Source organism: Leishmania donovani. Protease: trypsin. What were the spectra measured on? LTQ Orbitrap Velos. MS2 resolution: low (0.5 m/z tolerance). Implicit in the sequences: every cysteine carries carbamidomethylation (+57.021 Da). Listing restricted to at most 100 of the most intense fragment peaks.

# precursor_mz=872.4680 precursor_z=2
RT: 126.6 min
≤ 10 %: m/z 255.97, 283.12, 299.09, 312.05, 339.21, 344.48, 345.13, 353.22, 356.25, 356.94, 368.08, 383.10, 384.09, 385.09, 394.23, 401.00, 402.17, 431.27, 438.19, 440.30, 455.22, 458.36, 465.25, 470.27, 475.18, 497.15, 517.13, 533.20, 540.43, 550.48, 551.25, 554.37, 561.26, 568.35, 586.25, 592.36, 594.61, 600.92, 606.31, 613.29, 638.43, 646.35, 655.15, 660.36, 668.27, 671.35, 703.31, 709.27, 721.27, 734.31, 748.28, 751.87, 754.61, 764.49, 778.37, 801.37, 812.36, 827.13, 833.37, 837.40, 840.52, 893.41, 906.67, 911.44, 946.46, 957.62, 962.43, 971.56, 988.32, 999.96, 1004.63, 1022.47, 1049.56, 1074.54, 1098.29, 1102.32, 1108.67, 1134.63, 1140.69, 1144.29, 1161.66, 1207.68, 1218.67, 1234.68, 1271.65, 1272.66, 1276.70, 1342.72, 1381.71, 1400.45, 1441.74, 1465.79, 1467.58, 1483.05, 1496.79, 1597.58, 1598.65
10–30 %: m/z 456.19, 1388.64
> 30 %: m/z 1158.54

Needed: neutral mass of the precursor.
1742.921 Da. Working: subtract the proton mass 1.00728 from the m/z, then multiply by 2.

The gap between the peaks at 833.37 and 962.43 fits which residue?
Between the peaks lies a gap of 129.06, matching glutamate (E), for which the residue mass is 129.04.

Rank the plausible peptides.
QSSVALPVEPVEYTPK
Match probability: 99%
Not ruled out: none

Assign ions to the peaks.
345.13	y3
833.37	y7
962.43	y8
1158.54	y10
1271.65	y11
1342.72	y12
1441.74	y13
402.17	b4
586.25	b6
911.44	b9
1140.69	y10-H2O
385.09	b4-NH3
455.22	b5-H2O
456.19	b5-NH3
568.35	b6-H2O
764.49	b8-H2O
1272.66	y11 M+1

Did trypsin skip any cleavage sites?
No site was missed.

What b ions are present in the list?
b4, b6 and b9.

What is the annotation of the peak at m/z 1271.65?
The identity of the m/z 1271.65 peak is y11: the last 11 residues (LPVEPVEYTPK), charge 1+.